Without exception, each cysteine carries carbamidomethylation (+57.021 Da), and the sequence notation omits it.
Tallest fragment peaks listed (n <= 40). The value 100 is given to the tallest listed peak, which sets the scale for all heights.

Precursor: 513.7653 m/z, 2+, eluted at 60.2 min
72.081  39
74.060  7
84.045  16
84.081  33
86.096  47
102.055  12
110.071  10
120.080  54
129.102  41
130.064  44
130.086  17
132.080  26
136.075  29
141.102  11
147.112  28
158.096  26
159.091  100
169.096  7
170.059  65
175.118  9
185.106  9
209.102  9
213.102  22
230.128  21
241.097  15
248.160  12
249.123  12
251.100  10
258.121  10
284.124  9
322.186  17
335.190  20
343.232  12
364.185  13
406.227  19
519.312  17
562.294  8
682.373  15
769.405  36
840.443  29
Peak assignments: 147.112 is y1 +K; 248.160 is y2 +T; 335.190 is y3 +S; 406.227 is y4 +A; 519.312 is y5 +L; 682.373 is y6 +Y; 769.405 is y7 +S; 840.443 is y8 +A; 258.121 is b2 +WA; 129.102 is y1-H2O; 130.086 is y1-NH3; 230.128 is a2; 251.100 is internal SY; 364.185 is internal SYL; 74.060 is immonium T; 84.081 is immonium K-NH3; 86.096 is immonium L/I; 136.075 is immonium Y; 159.091 is immonium W
Best candidate: WASYLASTK (prob. 99%)
PTMs: none
Molecular formula: C48H71N11O14
Intensity explained: 54%
Backbone bonds with an ion: 8 of 8
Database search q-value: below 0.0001
Taxon: Mytilus edulis
Neutral mass: 1025.516 Da

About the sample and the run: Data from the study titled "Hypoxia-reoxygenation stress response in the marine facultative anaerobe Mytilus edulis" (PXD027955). organism=Mytilus edulis. Recorded for this sample: material: digestive gland mitochondria; extract: phosphoprotein enrichment; treatment: normoxic control. Proteins were proteolysed with trypsin. MS instrument: Q Exactive.